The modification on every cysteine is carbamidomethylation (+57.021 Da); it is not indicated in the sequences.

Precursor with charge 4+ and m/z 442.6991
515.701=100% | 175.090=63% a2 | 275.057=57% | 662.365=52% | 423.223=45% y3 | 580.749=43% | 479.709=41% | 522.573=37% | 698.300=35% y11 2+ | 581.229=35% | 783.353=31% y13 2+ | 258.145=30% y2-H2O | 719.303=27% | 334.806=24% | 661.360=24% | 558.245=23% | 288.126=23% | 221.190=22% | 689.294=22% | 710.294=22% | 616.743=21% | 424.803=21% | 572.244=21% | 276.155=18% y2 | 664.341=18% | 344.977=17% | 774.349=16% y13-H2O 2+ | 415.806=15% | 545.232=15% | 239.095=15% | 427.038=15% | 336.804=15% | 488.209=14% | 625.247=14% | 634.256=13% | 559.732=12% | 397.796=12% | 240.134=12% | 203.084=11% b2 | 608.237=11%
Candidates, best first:
1. AMGIMNSFINDIFEK, carrying a calcium ion in place of two protons (+37.947 Da) at an undetermined site, 40%
Measured neutral mass: 1766.767 Da

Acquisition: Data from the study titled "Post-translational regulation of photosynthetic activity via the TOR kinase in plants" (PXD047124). Sample origin: Nicotiana benthamiana. Proteolysis: trypsin. How were the spectra acquired? On Q Exactive, using HCD.